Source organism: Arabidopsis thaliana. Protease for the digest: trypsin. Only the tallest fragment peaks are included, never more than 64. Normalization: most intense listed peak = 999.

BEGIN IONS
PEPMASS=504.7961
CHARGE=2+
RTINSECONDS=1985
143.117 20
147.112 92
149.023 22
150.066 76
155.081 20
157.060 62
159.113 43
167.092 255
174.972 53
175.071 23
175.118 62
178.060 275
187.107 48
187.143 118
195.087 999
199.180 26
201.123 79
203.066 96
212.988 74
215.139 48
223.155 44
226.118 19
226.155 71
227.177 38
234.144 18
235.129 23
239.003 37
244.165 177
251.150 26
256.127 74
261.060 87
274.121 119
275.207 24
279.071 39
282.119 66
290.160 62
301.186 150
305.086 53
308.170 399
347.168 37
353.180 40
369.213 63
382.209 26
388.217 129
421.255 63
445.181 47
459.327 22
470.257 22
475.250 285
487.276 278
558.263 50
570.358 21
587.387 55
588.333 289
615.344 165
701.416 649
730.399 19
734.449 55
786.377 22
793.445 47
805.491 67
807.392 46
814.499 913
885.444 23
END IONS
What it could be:
- GHLLISSGPK [near certain, 99%]
Molecular formula: C45H77N13O13; Cleavages seen: 8 of 9; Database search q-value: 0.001; Measured neutral mass: 1007.578 Da; Cleavage: one end was not made by the enzyme
Annotated peaks:
* 147.112 = y1
* 244.165 = y2
* 301.186 = y3
* 388.217 = y4
* 475.250 = y5
* 588.333 = y6
* 701.416 = y7
* 814.499 = y8
* 195.087 = b2
* 308.170 = b3
* 421.255 = b4
* 226.155 = y2-H2O
* 290.160 = b3-H2O
* 167.092 = a2
* 155.081 = internal GP
* 157.060 = internal SS-H2O
* 175.071 = internal SS
* 199.180 = internal LL-CO
* 201.123 = internal IS
* 223.155 = internal HL-CO
* 227.177 = internal LL
* 251.150 = internal HL